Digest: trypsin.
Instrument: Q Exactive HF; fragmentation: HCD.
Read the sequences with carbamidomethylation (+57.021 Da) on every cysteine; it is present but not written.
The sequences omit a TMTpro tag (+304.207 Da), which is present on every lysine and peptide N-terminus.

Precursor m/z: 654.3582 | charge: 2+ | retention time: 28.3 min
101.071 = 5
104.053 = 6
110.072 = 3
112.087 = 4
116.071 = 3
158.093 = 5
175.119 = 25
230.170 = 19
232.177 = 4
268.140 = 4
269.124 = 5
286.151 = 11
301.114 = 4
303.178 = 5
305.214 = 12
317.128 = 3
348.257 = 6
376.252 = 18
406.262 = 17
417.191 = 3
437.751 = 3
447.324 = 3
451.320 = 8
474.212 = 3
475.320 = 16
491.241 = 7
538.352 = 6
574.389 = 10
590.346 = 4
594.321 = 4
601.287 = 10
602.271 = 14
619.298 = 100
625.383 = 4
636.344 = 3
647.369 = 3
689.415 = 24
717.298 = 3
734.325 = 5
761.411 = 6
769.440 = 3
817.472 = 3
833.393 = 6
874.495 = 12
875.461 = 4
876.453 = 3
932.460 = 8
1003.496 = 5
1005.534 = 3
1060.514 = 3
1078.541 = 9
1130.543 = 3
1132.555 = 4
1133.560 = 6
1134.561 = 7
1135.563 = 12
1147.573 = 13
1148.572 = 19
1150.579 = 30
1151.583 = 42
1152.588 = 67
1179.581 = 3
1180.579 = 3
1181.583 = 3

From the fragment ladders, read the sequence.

The neutral mass is 1306.702 Da for the 2+ precursor at m/z 654.3582.

We read the y series from the C-terminus, starting from water plus a proton (19.018):
y1 175.119: +156.101 = R
y2 303.178: +128.059 = Q
y4 491.241: +188.063 = possibly G + M, or S + T
y5 619.298: +128.057 = Q
y6 734.325: +115.027 = D
y7 833.393: +99.068 = V
y8 932.460: +99.067 = V
Spacing between the final y ion and MH+: 375.25 = A with the terminal +304.21

b series, N-terminal residue first, counted from a proton (1.007):
b1 376.252: +375.245 = A with the terminal +304.21
b2 475.320: +99.068 = V
b3 574.389: +99.069 = V
b4 689.415: +115.026 = D
b5 817.472: +128.057 = Q
b6 874.495: +57.023 = G
b7 1005.534: +131.039 = M
From: last b ion; to: whole peptide (MH+ - H2O); difference: 284.16 = possibly Q + R

It matches AVVDQGMQR, which is 1306.699 Da by calculation.

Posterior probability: 0.99
Assigned peaks: y1 at 175.119; y2 at 303.178; y4 at 491.241; y5 at 619.298; y6 at 734.325; y7 at 833.393; y8 at 932.460; b1 at 376.252; b2 at 475.320; b3 at 574.389; b4 at 689.415; b5 at 817.472; b6 at 874.495; b7 at 1005.534; y1-NH3 at 158.093; y2-NH3 at 286.151; y3-NH3 at 417.191; y4-NH3 at 474.212; y5-NH3 at 602.271; y6-NH3 at 717.298; a1 at 348.257; a2 at 447.324; internal DQG at 301.114; internal QGM at 317.128; immonium Q at 101.071; immonium M at 104.053; immonium R-NH3 at 112.087; tag ion at 305.214